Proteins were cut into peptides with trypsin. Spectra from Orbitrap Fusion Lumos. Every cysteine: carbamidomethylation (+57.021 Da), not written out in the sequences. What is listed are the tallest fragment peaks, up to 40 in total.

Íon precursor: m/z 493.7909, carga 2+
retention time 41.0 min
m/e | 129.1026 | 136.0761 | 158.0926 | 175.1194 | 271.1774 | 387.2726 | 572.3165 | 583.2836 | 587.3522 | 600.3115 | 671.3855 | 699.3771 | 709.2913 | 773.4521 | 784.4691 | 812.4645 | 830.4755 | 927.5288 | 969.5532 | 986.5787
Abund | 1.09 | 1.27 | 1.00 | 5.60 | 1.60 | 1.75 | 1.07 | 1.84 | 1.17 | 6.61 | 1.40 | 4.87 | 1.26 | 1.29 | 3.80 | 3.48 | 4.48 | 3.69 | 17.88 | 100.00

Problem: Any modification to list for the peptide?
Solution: No modification to report.

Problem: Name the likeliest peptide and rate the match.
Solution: RGSVAEVLR (prob. 99%)

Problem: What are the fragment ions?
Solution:
m/z 158.0926: y1-NH3
m/z 175.1194: y1
m/z 271.1774: y2-NH3
m/z 387.2726: y3
m/z 572.3165: a6
m/z 583.2836: b6-NH3
m/z 587.3522: y5
m/z 600.3115: b6
m/z 671.3855: a7
m/z 699.3771: b7
m/z 773.4521: y7
m/z 784.4691: a8
m/z 812.4645: b8
m/z 830.4755: y8
m/z 986.5787: parent

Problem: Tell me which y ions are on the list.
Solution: y1, y3, y5, y7 and y8.

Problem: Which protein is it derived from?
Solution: Enolase (g.32428, A0A1B6G5P4, Cuerna arida), residues 53 to 61 (other genes whose proteins hold it: 1).

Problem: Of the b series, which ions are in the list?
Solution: b6, b7 and b8.

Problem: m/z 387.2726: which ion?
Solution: m/z: 387.2726 | Ion: y3 | Description: the last 3 residues (VLR), charge 1+